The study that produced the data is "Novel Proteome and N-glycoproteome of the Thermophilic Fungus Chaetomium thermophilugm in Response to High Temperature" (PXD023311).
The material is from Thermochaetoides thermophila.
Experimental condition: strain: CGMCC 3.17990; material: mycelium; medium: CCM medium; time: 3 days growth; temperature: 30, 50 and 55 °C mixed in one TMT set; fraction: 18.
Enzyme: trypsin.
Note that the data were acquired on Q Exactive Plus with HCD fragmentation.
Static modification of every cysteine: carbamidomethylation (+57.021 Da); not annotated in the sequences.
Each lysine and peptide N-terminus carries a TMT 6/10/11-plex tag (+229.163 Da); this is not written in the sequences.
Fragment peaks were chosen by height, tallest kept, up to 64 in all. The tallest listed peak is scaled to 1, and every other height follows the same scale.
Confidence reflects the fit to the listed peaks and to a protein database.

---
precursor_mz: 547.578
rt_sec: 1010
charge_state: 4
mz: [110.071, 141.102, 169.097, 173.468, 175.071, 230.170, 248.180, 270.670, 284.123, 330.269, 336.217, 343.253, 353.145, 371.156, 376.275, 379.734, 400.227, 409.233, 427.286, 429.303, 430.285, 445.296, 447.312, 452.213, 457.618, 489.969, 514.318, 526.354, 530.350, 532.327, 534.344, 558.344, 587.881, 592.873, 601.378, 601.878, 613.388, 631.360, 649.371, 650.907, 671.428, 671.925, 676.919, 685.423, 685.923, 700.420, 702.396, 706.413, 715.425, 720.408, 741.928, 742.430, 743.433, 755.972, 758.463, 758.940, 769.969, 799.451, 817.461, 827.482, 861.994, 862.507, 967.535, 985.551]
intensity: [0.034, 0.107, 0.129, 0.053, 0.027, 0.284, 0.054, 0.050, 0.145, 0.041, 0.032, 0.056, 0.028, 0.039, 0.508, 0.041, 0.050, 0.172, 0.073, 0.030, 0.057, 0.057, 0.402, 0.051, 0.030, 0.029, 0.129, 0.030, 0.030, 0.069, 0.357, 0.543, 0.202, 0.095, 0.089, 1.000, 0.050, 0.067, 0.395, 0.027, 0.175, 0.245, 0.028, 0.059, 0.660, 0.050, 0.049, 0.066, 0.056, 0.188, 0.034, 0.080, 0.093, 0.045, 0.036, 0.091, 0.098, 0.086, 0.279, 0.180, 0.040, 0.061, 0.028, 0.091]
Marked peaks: 141.102 (int PA-CO); 169.097 (int PA); 175.071 (int SS); 230.170 (cleaved tag); 284.123 (int PAD); 343.253 (b1+); 371.156 (int PADS); 376.275 (y1+); 400.227 (y6-H2O++); 409.233 (y6++); 427.286 (int SK-H2O); 429.303 (y2-H2O+); 430.285 (b2+); 445.296 (int SK); 447.312 (y2+); 452.213 (int PAPAD); 514.318 (int SSK-H2O); 526.354 (int KPA); 530.350 (a3+); 532.327 (int SSK); 534.344 (y3+); 558.344 (b3+); 592.873 (b7-H2O++); 601.878 (b7++); 613.388 (int SKPA); 631.360 (y4-H2O+); 649.371 (y4+); 671.428 (b4+); 676.919 (b9-H2O++); 685.923 (b9++); 702.396 (y5-H2O+); 706.413 (y10-H2O++); 715.425 (y10++); 720.408 (y5+); 758.463 (b5+); 758.940 (y11++); 769.969 (b11++); 799.451 (y6-H2O+); 817.461 (y6+); 827.482 (b12++); 861.994 (b13-H2O++); 967.535 (y8-H2O+); 985.551 (y8+)
Assignment: LSQLSSKPAPADSAK
Est. probability: 0.99
Mods: only the fixed ones
Formula: C88[13C]12H170N21[15N]3O29
Calculated monoisotopic mass: 2186.2879 Da
Explained intensity: 84%
Bond coverage: 12 of 14
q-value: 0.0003
Protein: Uncharacterized protein (CTHT_0034390, G0S669)
Residues: 36-50
Precursor neutral mass: 2186.283 Da
Residues the ladder does not order: S6-K7, P8-A9